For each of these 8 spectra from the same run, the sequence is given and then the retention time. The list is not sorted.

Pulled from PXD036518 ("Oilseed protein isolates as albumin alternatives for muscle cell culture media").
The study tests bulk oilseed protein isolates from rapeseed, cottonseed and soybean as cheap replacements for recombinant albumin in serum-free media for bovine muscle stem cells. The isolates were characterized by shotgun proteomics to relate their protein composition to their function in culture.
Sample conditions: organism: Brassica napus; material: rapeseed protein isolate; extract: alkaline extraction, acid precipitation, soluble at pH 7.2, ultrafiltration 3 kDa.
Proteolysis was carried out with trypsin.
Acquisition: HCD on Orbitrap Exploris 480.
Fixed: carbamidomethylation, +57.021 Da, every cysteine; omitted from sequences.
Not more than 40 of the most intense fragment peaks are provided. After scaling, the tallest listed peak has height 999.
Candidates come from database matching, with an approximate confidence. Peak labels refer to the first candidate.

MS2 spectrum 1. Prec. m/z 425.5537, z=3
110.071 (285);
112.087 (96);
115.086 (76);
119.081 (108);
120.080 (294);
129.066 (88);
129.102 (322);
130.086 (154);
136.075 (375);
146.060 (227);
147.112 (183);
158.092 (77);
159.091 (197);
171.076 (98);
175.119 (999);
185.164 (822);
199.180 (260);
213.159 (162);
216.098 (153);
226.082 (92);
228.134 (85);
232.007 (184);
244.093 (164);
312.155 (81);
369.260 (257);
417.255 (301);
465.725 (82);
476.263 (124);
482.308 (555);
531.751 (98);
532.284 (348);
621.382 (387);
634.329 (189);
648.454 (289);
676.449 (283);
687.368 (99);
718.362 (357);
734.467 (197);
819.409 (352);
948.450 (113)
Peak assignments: 175.119 -> y1 +R, 417.255 -> y4 +GGK, 532.284 -> y5 +D, 718.362 -> y6 +W, 819.409 -> y7 +T, 948.450 -> y8 +E, 531.751 -> y9++ +N, 213.159 -> b2 +VL, 158.092 -> y1-NH3, 465.725 -> y8-H2O++, 185.164 -> a2, 216.098 -> internal NE-CO, 226.082 -> internal NE-H2O, 228.134 -> internal LN, 244.093 -> internal NE, 112.087 -> imm(R-NH3), 159.091 -> imm(W)
Candidate: VLNETWDGGKR - very high
Retention time: 33.1 min

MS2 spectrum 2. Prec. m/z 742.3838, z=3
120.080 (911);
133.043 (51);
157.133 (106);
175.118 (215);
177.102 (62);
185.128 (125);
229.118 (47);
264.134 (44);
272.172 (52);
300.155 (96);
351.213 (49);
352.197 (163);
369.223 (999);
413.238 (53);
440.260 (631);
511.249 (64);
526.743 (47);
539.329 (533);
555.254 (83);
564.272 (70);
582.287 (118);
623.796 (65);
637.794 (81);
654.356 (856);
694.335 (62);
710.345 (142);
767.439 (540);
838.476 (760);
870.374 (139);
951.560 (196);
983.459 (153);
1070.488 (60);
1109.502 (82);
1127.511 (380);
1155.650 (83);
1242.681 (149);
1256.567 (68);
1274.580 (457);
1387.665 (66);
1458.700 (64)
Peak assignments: 175.118 -> y1 +R, 272.172 -> y2 +P, 369.223 -> y3 +P, 440.260 -> y4 +A, 539.329 -> y5 +V, 654.356 -> y6 +D, 767.439 -> y7 +L, 838.476 -> y8 +A, 951.560 -> y9 +I, 1155.650 -> y11 +GF, 1242.681 -> y12 +S, 511.249 -> b6, 582.287 -> b7 +A, 710.345 -> b8 +Q, 870.374 -> b9 +C, 983.459 -> b10 +I, 1070.488 -> b11 +S, 1127.511 -> b12 +G, 1274.580 -> b13 +F, 1387.665 -> b14 +I, 1458.700 -> b15 +A, 351.213 -> y3-H2O, 352.197 -> y3-NH3, 564.272 -> b7-H2O, 1109.502 -> b12-H2O, 1256.567 -> b13-H2O, 157.133 -> internal IA-CO, 185.128 -> internal IA, 229.118 -> internal LD, 300.155 -> internal ALD, 413.238 -> internal IALD, 120.080 -> imm(F), 133.043 -> imm(C(cam))
Candidate: VGEGPAAQCISGFIALDVAPPR - very high
Retention time: 61.6 min

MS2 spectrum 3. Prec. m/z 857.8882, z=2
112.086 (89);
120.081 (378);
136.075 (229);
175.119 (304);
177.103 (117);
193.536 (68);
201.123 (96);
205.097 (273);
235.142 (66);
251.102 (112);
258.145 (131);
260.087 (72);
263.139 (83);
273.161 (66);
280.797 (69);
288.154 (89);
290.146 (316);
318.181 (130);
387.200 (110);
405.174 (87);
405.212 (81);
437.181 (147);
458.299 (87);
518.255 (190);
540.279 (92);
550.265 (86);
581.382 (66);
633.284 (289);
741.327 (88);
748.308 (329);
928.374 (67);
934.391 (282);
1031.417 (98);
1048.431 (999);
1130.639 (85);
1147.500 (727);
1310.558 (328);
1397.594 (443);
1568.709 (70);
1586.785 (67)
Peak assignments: 175.119 -> y1 +R, 290.146 -> y2 +D, 405.174 -> y3 +D, 518.255 -> y4 +L, 633.284 -> y5 +D, 748.308 -> y6 +D, 934.391 -> y7 +W, 1048.431 -> y8 +N, 1147.500 -> y9 +V, 1310.558 -> y10 +Y, 1397.594 -> y11 +S, 205.097 -> b2 +FG, 318.181 -> b3 +L, 405.212 -> b4 +S, 387.200 -> b4-H2O, 550.265 -> b5-H2O, 177.103 -> a2, 201.123 -> internal LS, 235.142 -> internal YV-CO, 251.102 -> internal SY, 258.145 -> internal GLS, 263.139 -> internal YV, 112.086 -> imm(R-NH3), 120.081 -> imm(F), 136.075 -> imm(Y)
Candidate: FGLSYVNWDDLDDR - very high
Retention time: 61.0 min

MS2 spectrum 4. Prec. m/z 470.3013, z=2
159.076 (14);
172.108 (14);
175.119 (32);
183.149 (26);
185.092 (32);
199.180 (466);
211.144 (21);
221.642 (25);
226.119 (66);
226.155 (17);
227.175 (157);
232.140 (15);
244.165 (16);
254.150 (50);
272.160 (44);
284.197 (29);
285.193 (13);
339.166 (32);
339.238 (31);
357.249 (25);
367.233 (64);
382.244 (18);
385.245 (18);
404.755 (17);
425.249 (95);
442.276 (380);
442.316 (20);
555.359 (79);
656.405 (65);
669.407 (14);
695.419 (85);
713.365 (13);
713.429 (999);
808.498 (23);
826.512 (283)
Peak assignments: 175.119 -> y1 +R, 232.140 -> y2 +G, 442.276 -> y4 +PL, 221.642 -> y4++, 555.359 -> y5 +I, 656.405 -> y6 +T, 713.429 -> y7 +G, 826.512 -> y8 +L, 227.175 -> b2 +IL, 284.197 -> b3 +G, 385.245 -> b4 +T, 425.249 -> y4-NH3, 695.419 -> y7-H2O, 808.498 -> y8-H2O, 404.755 -> y8-H2O++, 367.233 -> b4-H2O, 199.180 -> a2, 357.249 -> a4, 159.076 -> internal GT, 183.149 -> internal IP-CO, 211.144 -> internal IP, 254.150 -> internal LGT-H2O, 272.160 -> internal LGT
Candidate: ILGTIPLGR - very high
Retention time: 47.8 min

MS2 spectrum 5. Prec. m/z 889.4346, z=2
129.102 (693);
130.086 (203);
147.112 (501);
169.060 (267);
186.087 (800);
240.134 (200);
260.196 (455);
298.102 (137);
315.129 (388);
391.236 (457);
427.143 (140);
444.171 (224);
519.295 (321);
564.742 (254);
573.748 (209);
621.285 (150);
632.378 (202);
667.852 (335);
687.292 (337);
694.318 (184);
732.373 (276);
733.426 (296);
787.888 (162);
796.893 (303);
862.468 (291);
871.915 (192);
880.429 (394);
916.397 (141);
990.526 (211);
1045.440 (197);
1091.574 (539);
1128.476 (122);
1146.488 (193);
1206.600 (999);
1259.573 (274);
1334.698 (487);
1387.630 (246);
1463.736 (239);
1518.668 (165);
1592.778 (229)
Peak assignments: 147.112 -> y1 +K, 260.196 -> y2 +L, 391.236 -> y3 +M, 519.295 -> y4 +Q, 632.378 -> y5 +L, 733.426 -> y6 +T, 862.468 -> y7 +E, 990.526 -> y8 +Q, 1091.574 -> y9 +T, 1206.600 -> y10 +D, 1334.698 -> y11 +K, 667.852 -> y11++, 1463.736 -> y12 +E, 732.373 -> y12++, 1592.778 -> y13 +E, 796.893 -> y13++, 186.087 -> b2 +GQ, 315.129 -> b3 +E, 444.171 -> b4 +E, 687.292 -> b6 +KD, 916.397 -> b8 +TQ, 1045.440 -> b9 +E, 1146.488 -> b10 +T, 573.748 -> b10++, 1259.573 -> b11 +L, 1387.630 -> b12 +Q, 694.318 -> b12++, 1518.668 -> b13 +M, 129.102 -> y1-H2O, 130.086 -> y1-NH3, 787.888 -> y13-H2O++, 169.060 -> b2-NH3, 298.102 -> b3-NH3, 427.143 -> b4-NH3, 1128.476 -> b10-H2O, 564.742 -> b10-H2O++, 621.285 -> b11-H2O++, 880.429 -> precursor-H2O++
Candidate: GQEEKDTQETLQMLK - very high
Retention time: 40.2 min

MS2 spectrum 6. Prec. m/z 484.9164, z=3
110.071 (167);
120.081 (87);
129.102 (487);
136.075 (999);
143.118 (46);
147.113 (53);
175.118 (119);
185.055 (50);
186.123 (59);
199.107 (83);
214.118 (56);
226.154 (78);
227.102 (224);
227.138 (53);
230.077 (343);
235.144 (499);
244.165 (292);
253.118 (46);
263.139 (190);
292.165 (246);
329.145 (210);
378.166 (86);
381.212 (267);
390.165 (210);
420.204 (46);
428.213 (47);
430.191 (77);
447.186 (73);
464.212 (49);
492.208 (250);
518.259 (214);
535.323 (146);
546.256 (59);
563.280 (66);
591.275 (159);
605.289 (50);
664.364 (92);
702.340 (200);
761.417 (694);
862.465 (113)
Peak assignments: 147.113 -> y1 +K, 244.165 -> y2 +P, 535.323 -> y4 +YK, 664.364 -> y5 +E, 761.417 -> y6 +P, 381.212 -> y6++, 862.465 -> y7 +T, 263.139 -> b2 +YV, 378.166 -> b3 +D, 492.208 -> b4 +N, 591.275 -> b5 +V, 605.289 -> b10++, 129.102 -> y1-H2O, 226.154 -> y2-H2O, 227.138 -> y2-NH3, 235.144 -> a2, 464.212 -> a4, 563.280 -> a5, 186.123 -> internal NV-CO, 199.107 -> internal TP, 214.118 -> internal NV, 227.102 -> internal PE, 230.077 -> internal DN, 292.165 -> internal YK, 329.145 -> internal VDN, 390.165 -> internal PEY, 428.213 -> internal VDNV, 430.191 -> internal DNVT, 518.259 -> internal PEYK, 136.075 -> imm(Y)
Candidate: YVDNVTPEYKPK - very high
Retention time: 34.3 min

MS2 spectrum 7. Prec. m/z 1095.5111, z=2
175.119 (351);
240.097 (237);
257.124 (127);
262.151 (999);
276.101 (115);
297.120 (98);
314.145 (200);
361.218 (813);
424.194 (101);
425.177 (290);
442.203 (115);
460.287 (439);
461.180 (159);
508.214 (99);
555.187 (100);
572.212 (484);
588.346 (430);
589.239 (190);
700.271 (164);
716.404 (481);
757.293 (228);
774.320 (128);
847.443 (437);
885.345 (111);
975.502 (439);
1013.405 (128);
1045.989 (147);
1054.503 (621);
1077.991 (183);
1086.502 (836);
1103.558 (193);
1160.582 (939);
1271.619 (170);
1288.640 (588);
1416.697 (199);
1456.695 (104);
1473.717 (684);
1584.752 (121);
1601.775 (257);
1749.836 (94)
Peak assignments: 175.119 -> y1 +R, 262.151 -> y2 +S, 361.218 -> y3 +V, 460.287 -> y4 +V, 588.346 -> y5 +Q, 716.404 -> y6 +Q, 847.443 -> y7 +M, 975.502 -> y8 +Q, 1103.558 -> y9 +Q, 1160.582 -> y10 +G, 1288.640 -> y11 +Q, 1416.697 -> y12 +Q, 1473.717 -> y13 +G, 1601.775 -> y14 +Q, 257.124 -> b2 +QQ, 314.145 -> b3 +G, 442.203 -> b4 +Q, 589.239 -> b5 +M(ox), 774.320 -> b7 +QG, 1271.619 -> y11-NH3, 1456.695 -> y13-NH3, 1584.752 -> y14-NH3, 240.097 -> b2-NH3, 297.120 -> b3-NH3, 424.194 -> b4-H2O, 425.177 -> b4-NH3, 572.212 -> b5-NH3, 700.271 -> b6-NH3, 757.293 -> b7-NH3, 885.345 -> b8-NH3, 1013.405 -> b9-NH3, 1086.502 -> precursor-H2O++, 276.101 -> internal QM(ox), 461.180 -> internal QGQM(ox)
Candidate: QQGQM(ox)QGQQGQQMQQVVSR - very high
Retention time: 33.7 min

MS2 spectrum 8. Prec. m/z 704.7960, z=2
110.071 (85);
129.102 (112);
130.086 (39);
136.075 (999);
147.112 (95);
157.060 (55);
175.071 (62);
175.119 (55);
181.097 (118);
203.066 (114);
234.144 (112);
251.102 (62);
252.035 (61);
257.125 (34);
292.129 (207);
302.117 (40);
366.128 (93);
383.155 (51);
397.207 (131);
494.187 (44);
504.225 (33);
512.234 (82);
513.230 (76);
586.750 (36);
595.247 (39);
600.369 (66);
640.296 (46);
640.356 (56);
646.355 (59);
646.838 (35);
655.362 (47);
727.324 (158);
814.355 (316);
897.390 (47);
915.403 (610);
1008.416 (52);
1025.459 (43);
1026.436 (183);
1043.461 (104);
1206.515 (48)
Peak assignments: 147.112 -> y1 +K, 234.144 -> y2 +S, 397.207 -> y3 +Y, 512.234 -> y4 +D, 640.296 -> y5 +Q, 727.324 -> y6 +S, 814.355 -> y7 +S, 915.403 -> y8 +T, 1043.461 -> y9 +Q, 1206.515 -> y10 +Y, 203.066 -> b2 +SD, 366.128 -> b3 +Y, 494.187 -> b4 +Q, 129.102 -> y1-H2O, 130.086 -> y1-NH3, 897.390 -> y8-H2O, 1025.459 -> y9-H2O, 1026.436 -> y9-NH3, 513.230 -> y9-H2O++, 175.071 -> a2, 251.102 -> internal YS, 292.129 -> internal YQ, 136.075 -> imm(Y)
Candidate: SDYQTSSQDYSK - very high
Retention time: 31.4 min